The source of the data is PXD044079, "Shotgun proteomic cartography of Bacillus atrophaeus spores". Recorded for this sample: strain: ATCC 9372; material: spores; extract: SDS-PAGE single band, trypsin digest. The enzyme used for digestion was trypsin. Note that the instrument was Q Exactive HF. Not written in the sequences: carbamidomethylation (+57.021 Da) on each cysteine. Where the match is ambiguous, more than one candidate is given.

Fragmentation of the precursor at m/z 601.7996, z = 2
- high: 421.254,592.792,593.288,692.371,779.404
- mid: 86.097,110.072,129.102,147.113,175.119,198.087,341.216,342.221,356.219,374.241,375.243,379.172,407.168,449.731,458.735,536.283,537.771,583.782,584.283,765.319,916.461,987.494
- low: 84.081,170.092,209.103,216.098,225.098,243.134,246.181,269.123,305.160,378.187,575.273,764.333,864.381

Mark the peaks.
imm. H = 110.072; y1 = 175.119; b2-H2O = 198.087; AH internal = 209.103; b2 = 216.098; HS internal = 225.098; b3-H2O = 269.123; y2-NH3 = 305.160; b4-NH3 = 407.168; y3 = 421.254; y8-H2O^2 = 449.731; y8^2 = 458.735; y4 = 536.283; y10^2 = 537.771; precursor-H2O^2 = 592.792; precursor-NH3^2 = 593.288; y6 = 692.371; b8-H2O = 764.333; b8-NH3 = 765.319; y7 = 779.404; b9-NH3 = 864.381; y8 = 916.461; y9 = 987.494

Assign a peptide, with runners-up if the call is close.
QSAHSGVDVFR
P(correct): 99%

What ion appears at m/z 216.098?
For m/z 216.098, the assignment is b2: the first 2 residues (QS), charge 1+.